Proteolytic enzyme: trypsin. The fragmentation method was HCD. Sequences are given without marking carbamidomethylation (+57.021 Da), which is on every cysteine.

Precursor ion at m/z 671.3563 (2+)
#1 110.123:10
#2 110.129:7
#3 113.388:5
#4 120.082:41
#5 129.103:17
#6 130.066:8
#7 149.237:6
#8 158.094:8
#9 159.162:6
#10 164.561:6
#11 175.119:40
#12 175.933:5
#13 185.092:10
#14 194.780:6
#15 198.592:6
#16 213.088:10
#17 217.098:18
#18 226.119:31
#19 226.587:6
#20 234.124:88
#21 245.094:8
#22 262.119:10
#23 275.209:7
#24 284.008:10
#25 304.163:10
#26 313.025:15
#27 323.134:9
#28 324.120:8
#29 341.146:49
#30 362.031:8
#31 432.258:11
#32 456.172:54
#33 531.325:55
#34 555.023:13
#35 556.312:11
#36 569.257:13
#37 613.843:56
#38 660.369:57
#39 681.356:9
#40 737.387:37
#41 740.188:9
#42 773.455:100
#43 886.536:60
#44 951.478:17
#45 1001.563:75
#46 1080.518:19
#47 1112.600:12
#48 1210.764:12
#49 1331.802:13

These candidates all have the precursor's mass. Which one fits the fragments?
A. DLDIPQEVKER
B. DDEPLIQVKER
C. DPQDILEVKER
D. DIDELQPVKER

DPQDILEVKER, candidate C. How many b and y ions does each candidate match? 6 for A, 5 for B, 13 for C and 5 for D.

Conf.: 0.99
Identified fragments: y1-NH3 (158.094), y1 (175.119), a2 (185.092), b2 (213.088), int PQ (226.119), y2 (304.163), b3-H2O (323.134), b3-NH3 (324.120), b3 (341.146), y3 (432.258), b4 (456.172), y4 (531.325), y9-H2O 2+ (556.312), b5 (569.257), y10 2+ (613.843), y5 (660.369), y6 (773.455), y7 (886.536), y8 (1001.563), y9-NH3 (1112.600)